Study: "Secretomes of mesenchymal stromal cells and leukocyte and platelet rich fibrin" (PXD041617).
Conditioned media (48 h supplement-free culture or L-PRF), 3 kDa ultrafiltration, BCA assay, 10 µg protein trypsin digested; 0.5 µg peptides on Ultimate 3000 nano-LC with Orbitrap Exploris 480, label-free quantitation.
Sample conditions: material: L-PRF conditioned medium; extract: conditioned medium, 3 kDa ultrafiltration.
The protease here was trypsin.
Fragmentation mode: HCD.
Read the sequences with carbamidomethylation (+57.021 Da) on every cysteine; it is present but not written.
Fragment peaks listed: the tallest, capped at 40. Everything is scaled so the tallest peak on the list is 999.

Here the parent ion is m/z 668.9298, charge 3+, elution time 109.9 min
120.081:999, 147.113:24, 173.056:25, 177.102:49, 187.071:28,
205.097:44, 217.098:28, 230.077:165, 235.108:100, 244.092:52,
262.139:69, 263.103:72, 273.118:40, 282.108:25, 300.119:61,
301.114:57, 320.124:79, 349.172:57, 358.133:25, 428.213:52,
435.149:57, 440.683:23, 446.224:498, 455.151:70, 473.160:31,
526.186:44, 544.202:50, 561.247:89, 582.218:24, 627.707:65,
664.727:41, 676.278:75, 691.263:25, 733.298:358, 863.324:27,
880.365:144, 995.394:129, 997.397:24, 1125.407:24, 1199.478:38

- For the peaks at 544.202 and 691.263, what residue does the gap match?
  The step is 147.061; phenylalanine (F) has residue mass 147.068 and matches it.

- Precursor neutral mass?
  (m/z − 1.00728) × 3 = 2003.768 Da.

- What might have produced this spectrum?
  GGDAGDAFDGFDFGDDPSDK - near certain

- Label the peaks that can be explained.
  {"147.113": "y1", "262.139": "y2", "349.172": "y3", "446.224": "y4", "561.247": "y5", "676.278": "y6", "733.298": "y7", "880.365": "y8", "440.683": "y8^2", "995.394": "y9", "1199.478": "y11", "230.077": "b3", "301.114": "b4", "358.133": "b5", "473.160": "b6", "544.202": "b7", "691.263": "b8", "863.324": "b10", "1125.407": "b12", "428.213": "y4-18", "455.151": "b6-18", "526.186": "b7-18", "273.118": "a4", "173.056": "GD internal", "177.102": "GF-28 internal", "187.071": "DA internal", "205.097": "GF internal", "235.108": "FD-28 internal", "244.092": "GDA internal", "263.103": "FD internal", "282.108": "DPS-18 internal", "300.119": "DPS internal", "320.124": "FDG internal", "435.149": "DGFD internal", "120.081": "immonium F"}